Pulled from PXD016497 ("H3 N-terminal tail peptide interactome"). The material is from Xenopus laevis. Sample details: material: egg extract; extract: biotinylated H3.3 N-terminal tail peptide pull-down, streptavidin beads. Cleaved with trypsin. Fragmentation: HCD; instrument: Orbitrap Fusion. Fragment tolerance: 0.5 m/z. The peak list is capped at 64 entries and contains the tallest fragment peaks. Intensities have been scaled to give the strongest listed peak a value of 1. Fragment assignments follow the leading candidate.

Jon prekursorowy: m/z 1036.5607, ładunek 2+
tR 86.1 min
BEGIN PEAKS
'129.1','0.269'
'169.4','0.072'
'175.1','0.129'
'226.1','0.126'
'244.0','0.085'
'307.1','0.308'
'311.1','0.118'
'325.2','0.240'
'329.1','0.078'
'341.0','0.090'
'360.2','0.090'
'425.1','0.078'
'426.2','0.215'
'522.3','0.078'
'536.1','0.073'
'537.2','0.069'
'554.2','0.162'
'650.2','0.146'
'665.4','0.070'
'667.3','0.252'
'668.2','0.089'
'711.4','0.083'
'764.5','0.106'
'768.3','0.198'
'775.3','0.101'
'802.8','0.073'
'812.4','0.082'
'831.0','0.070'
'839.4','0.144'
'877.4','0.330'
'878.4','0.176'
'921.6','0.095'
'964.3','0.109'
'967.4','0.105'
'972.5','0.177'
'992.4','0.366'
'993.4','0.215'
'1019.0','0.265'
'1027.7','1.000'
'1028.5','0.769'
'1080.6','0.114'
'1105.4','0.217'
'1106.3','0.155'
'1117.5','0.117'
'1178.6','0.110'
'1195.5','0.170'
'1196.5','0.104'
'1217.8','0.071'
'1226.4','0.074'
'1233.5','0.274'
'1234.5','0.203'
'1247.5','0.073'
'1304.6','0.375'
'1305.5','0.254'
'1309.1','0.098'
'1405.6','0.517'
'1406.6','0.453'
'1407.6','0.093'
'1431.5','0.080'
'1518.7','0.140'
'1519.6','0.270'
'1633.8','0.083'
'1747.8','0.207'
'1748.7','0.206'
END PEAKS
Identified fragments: y1 +R (175.1) | y8 (877.4) | y9 +D (992.4) | y10 +L (1105.4) | y11 +Q (1233.5) | y12 +A (1304.6) | y13 +T (1405.6) | y14 +I (1518.7) | y15 +D (1633.8) | y16 +N (1747.8) | y18^2 +PV (972.5) | b2 +KP (226.1) | b3 +V (325.2) | b5 +ND (554.2) | b6 +I (667.3) | b7 +T (768.3) | b8 +A (839.4) | b9 +Q (967.4) | b10 +L (1080.6) | b11 +D (1195.5) | y3-H2O (341.0) | b3-H2O (307.1) | b5-H2O (536.1) | b11-NH3 (1178.6) | y6 or b6-NH3 (650.2) | parent-H2O^2 (1027.7) | b6 13C (668.2) | y8 13C (878.4) | y9 13C (993.4) | y10 13C (1106.3) | b11 13C (1196.5) | y11 13C (1234.5) | y12 13C (1305.5) | y13 13C (1406.6) | y16 13C (1748.7)
Assignment: KPVNDITAQLDINFGSLAR
How sure: high
PTMs: none
Chemical formula: C91H150N26O29
Error: +0.3 ppm
Matched intensity: 67%
Bonds covered: 12 of 18
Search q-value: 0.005
Order not shown by the fragments: I12-A18